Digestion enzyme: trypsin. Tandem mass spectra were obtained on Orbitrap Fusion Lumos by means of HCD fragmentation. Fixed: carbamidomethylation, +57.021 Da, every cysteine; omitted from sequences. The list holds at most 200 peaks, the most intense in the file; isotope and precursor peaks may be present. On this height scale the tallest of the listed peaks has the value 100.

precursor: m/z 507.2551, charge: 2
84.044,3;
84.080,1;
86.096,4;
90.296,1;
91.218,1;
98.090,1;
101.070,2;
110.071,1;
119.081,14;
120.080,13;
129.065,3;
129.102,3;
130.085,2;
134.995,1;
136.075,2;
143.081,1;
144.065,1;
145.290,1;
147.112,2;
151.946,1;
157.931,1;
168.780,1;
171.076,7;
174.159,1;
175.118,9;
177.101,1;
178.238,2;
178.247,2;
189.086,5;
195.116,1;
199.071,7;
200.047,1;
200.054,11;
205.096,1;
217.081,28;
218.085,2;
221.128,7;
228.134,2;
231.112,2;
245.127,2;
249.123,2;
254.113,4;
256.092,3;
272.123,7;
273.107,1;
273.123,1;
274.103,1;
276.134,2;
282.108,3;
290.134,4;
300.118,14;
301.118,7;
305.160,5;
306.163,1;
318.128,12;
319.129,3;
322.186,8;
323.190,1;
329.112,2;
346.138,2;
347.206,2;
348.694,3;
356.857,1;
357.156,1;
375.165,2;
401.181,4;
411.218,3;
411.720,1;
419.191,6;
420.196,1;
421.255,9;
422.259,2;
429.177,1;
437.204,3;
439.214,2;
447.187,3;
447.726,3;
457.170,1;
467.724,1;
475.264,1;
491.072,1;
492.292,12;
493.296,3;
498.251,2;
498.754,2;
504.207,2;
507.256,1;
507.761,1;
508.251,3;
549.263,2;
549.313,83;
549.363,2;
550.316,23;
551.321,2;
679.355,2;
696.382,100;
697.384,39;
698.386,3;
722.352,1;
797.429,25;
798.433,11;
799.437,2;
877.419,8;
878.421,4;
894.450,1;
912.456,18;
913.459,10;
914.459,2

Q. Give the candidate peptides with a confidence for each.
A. TN[Deamidated]TFGAVFR [confident]

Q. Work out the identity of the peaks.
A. 101.070: internal-GA-CO | 120.080: Imm-F | 129.065: internal-GA | 175.118: y1 | 177.101: internal-FG-CO | 189.086: a2 | 199.071: b2-H2O | 200.054: b2-NH3 | 205.096: internal-FG | 217.081: b2 | 218.085: b2 13C | 221.128: internal-TF-CO | 228.134: internal-GAV | 231.112: internal-TF-H2O | 249.123: internal-TF | 276.134: internal-FGA | 290.134: a3 | 300.118: b3-H2O | 305.160: y2-NH3 | 306.163: y2-NH3 13C | 318.128: b3 | 319.129: b3 13C | 322.186: y2 | 323.190: y2 13C | 348.694: y6 2+ | 421.255: y3 | 422.259: y3 13C | 447.187: b4-H2O | 447.726: y8-H2O 2+ | 475.264: y4-NH3 | 492.292: y4 | 493.296: y4 13C | 498.251: precursor-H2O 2+ | 498.754: precursor-H2O 2+ 13C | 504.207: b5-H2O | 507.256: precursor 2+ | 507.761: precursor 2+ 13C | 549.313: y5 | 550.316: y5 13C | 551.321: y5 13C2 | 679.355: y6-NH3 | 696.382: y6 | 697.384: y6 13C | 698.386: y6 13C2 | 797.429: y7 | 798.433: y7 13C | 799.437: y7 13C2 | 894.450: y8-H2O | 912.456: y8 | 913.459: y8 13C | 914.459: y8 13C2

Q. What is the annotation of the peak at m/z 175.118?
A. The identity of the m/z 175.118 peak is y1: the last residue (R), charge 1+.

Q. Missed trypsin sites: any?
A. Zero.